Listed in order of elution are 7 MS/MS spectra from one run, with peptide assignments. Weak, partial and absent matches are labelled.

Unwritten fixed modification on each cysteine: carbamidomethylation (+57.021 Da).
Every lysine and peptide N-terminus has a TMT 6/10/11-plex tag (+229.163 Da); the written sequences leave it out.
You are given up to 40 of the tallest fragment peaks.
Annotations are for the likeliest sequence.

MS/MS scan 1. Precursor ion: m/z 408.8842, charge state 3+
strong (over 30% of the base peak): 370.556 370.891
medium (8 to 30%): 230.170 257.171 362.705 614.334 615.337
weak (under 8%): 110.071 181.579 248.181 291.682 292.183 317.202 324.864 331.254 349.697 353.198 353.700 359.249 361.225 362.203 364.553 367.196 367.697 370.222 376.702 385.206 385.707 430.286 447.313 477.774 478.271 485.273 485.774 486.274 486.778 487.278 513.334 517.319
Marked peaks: nothing assigned
Match: unassigned

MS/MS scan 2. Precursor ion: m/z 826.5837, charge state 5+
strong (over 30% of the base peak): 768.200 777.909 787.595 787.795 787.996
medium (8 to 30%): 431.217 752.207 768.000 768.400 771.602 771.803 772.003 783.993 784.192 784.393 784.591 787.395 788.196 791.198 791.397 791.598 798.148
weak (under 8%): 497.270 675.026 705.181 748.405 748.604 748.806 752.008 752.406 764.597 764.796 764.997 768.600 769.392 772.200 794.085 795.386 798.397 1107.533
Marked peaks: nothing assigned
Match: unassigned

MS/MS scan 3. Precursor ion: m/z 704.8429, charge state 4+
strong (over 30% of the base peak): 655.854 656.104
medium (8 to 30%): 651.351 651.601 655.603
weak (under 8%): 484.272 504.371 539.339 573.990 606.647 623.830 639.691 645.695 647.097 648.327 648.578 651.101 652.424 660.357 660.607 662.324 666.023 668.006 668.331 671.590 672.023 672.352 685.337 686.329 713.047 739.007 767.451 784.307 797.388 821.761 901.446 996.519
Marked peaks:
| m/z | ion |
|---|---|
| 797.388 | y4-NH3 |
Match: NNLNNNIS[Phospho]YRYVLDDS[Phospho]RK (confidence 0.50)

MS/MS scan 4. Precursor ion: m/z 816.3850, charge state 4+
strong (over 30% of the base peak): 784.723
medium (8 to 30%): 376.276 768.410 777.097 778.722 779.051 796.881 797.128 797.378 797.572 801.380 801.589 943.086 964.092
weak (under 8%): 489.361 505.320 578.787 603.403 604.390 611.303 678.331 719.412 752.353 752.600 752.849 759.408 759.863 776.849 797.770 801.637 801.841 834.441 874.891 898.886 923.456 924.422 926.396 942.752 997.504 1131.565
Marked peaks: nothing assigned
Match: unknown

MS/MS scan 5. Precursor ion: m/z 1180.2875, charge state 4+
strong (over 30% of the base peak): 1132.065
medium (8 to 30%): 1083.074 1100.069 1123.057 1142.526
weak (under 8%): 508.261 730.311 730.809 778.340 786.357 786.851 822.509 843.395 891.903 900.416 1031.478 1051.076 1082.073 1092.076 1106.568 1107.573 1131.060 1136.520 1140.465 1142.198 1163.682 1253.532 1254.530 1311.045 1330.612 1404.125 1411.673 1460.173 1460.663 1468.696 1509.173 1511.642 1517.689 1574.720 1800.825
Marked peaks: nothing assigned
Match: not identified

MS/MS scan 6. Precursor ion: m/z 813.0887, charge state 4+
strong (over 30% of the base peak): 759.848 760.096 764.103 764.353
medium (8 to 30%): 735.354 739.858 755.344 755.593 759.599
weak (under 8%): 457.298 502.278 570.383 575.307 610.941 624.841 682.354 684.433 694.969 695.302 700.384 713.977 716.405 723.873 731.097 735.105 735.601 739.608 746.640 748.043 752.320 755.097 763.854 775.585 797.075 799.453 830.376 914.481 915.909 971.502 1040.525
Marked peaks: nothing assigned
Match: none found

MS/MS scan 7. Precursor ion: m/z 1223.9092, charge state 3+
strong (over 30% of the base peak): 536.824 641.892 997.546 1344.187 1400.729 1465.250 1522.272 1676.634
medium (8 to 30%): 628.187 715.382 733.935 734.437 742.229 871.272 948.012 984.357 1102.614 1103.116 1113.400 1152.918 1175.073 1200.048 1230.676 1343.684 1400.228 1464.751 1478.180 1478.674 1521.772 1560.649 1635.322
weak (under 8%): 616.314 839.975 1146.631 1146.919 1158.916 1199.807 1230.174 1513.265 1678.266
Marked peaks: nothing assigned
Match: unknown

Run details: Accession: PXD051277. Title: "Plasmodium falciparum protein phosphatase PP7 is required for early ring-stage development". The sample is from Plasmodium falciparum 3D7. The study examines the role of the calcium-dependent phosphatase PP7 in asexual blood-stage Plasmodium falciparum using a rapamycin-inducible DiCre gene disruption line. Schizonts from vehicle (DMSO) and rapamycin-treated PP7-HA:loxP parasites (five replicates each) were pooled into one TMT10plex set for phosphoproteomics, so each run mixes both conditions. Digest: trypsin. Data were collected with CID fragmentation on Orbitrap Eclipse.